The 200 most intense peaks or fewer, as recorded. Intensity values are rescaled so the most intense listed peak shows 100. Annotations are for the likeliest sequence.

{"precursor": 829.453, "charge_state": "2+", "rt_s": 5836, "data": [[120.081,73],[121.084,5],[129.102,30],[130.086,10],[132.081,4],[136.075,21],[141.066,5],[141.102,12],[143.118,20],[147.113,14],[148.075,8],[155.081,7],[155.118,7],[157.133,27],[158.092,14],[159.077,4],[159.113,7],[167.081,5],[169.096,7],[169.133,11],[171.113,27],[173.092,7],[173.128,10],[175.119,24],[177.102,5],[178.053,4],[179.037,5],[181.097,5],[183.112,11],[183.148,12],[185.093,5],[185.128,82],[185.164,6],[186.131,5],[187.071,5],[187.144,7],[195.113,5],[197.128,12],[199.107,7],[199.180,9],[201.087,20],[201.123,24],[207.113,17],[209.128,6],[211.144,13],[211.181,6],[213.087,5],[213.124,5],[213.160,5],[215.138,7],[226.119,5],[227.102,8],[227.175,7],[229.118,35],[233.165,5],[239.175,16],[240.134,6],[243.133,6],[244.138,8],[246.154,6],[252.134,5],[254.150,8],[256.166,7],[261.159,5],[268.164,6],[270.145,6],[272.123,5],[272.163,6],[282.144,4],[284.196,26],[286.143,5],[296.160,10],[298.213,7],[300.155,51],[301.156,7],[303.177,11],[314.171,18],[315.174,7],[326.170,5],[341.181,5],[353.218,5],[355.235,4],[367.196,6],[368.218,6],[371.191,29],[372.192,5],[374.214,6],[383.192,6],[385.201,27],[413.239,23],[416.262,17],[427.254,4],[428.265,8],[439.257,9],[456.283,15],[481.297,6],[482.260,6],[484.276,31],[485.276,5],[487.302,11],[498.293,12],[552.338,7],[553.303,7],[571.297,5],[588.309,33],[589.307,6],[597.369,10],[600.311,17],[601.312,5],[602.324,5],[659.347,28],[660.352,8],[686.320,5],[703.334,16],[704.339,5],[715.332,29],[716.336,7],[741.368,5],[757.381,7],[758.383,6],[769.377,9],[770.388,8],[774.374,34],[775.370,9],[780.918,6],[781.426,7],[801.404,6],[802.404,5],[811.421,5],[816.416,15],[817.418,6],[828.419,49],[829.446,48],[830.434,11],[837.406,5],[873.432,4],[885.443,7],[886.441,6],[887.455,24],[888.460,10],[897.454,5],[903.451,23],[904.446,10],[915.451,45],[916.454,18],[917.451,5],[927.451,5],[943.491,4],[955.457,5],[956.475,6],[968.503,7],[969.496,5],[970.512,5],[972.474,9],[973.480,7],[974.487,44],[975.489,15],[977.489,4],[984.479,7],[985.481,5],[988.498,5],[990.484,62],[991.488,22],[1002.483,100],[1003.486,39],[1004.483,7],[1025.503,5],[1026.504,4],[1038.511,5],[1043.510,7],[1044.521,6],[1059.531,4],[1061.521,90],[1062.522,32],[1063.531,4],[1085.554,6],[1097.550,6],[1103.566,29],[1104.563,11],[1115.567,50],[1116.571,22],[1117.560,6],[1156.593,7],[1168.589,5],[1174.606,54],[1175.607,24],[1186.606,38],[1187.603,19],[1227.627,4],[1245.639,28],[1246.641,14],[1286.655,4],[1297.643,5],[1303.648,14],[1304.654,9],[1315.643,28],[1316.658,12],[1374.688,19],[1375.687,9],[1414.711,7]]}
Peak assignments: 129.102 is y1-H2O; 130.086 is y1-NH3; 147.113 is y1; 157.133 is a2; 185.128 is b2; 186.131 is b2 iso1; 254.150 is int(ALS-H2O); 272.163 is int(ALS); 298.213 is b3; 300.155 is int(LDA); 301.156 is int(LDA) iso1; 413.239 is b4; 456.283 is a5; 484.276 is b5; 485.276 is b5 iso1; 597.369 is b6; 757.381 is y6-NH3; 758.383 is y6-NH3 iso1; 774.374 is y6; 775.370 is y6 iso1; 829.446 is p++; 873.432 is y7; 956.475 is y8-H2O; 974.487 is y8; 975.489 is y8 iso1; 1043.510 is y9-H2O; 1044.521 is y9-H2O iso1; 1061.521 is y9; 1062.522 is y9 iso1; 1063.531 is y9 iso2; 1156.593 is y10-H2O; 1174.606 is y10; 1175.607 is y10 iso1; 1227.627 is y11-H2O; 1245.639 is y11; 1246.641 is y11 iso1
Proposed peptides: {"ALLDALSTVHSQKM[+15.9949]K": "probable"}
Modified residues: oxidation on M14; Calculated monoisotopic mass: 1656.8869 Da; Matched intensity: 28%; Bond coverage: 9 of 14; From protein: Ribosome biogenesis protein BMS1 homolog (BMS1, Q14692); Residues: 1209-1223; Taxon: Homo sapiens; Termini: one end was not made by the enzyme; Stretches of unproven order: A1-L2, H10-M14

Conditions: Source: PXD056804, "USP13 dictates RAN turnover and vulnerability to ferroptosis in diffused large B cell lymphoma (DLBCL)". The biological material was derived from Homo sapiens. Experimental condition: strain: HEK293T; material: cells; genotype: empty vector; medium: DMEM with 10% fetal bovine serum; time: 48 h after transfection. Proteolysis was carried out with trypsin. Peptides were fragmented with HCD and the spectra were recorded on Q Exactive.